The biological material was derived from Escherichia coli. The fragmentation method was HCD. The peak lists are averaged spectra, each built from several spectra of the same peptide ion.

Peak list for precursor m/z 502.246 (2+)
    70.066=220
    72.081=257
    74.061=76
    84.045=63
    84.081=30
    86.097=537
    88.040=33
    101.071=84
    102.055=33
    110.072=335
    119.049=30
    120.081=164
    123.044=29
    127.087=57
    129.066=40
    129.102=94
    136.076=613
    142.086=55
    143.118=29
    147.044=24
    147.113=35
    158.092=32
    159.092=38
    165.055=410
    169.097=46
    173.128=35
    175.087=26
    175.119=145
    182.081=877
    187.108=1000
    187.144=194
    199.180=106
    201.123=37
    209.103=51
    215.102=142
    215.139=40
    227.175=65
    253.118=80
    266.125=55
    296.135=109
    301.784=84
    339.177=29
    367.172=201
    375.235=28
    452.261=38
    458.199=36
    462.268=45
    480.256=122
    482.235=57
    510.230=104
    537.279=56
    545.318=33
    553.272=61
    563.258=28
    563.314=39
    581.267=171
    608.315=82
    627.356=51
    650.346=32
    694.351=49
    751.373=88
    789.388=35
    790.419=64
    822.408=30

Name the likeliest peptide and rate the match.
DVTGHAIGAY - almost certain

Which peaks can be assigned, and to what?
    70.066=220 unknown
    72.081=257 imm. V
    74.061=76 imm. T
    84.045=63 unknown
    84.081=30 unknown
    86.097=537 imm. L/I
    88.040=33 a1
    101.071=84 int. GA-CO
    102.055=33 unknown
    110.072=335 imm. H
    119.049=30 unknown
    120.081=164 unknown
    123.044=29 unknown
    127.087=57 unknown
    129.066=40 int. GA
    129.102=94 unknown
    136.076=613 imm. Y
    142.086=55 unknown
    143.118=29 unknown
    147.044=24 unknown
    147.113=35 unknown
    158.092=32 unknown
    159.092=38 unknown
    165.055=410 unknown
    169.097=46 unknown
    173.128=35 int. VT-CO
    175.087=26 unknown
    175.119=145 unknown
    182.081=877 y1
    187.108=1000 a2
    187.144=194 unknown
    199.180=106 unknown
    201.123=37 int. VT
    209.103=51 int. HA
    215.102=142 b2
    215.139=40 unknown
    227.175=65 unknown
    253.118=80 y2
    266.125=55 int. GHA
    296.135=109 int. TGH
    301.784=84 unknown
    339.177=29 unknown
    367.172=201 int. TGHA
    375.235=28 unknown
    452.261=38 unknown
    458.199=36 unknown
    462.268=45 unknown
    480.256=122 unknown
    482.235=57 a5
    510.230=104 b5
    537.279=56 unknown
    545.318=33 unknown
    553.272=61 a6
    563.258=28 b6-H2O
    563.314=39 unknown
    581.267=171 b6
    608.315=82 unknown
    627.356=51 unknown
    650.346=32 unknown
    694.351=49 b7
    751.373=88 b8
    789.388=35 y8
    790.419=64 unknown
    822.408=30 b9